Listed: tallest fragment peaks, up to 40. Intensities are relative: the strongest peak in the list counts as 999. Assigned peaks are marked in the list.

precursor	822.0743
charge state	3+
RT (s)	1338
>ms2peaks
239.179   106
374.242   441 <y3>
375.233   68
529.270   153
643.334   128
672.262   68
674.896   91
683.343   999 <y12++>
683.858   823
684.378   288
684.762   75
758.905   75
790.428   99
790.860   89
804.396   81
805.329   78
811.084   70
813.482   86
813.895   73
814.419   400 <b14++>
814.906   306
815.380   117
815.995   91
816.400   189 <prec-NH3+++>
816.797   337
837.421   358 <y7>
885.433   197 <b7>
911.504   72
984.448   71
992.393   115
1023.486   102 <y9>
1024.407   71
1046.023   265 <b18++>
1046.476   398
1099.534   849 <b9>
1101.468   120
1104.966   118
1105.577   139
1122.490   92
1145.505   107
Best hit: VREEEIEVDSRVADNSFDAKR [90%]
Formula: C102H166N32O39 | Error: +0.8 ppm | Matched intensity: 45% | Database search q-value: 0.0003 | Protein match: Nucleolar and coiled-body phosphoprotein 1 (NOLC1, Q14978) | Residues: 628-648 | Residues the ladder does not order: V1-E7, V8-D9, S10-V12, A13-D14, N15-D18, A19-R21

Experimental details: Sample: Homo sapiens. Sample conditions: strain: HEK293A; material: cells; genotype: co-transfected NTD-RRP1B and CTD-PP1g split TurboID; treatment: biotin labeling; time: 4 h biotin labeling; extract: streptavidin affinity purification, on-bead digestion. The protein sample was treated with trypsin for digestion. These are HCD spectra acquired on LTQ Orbitrap.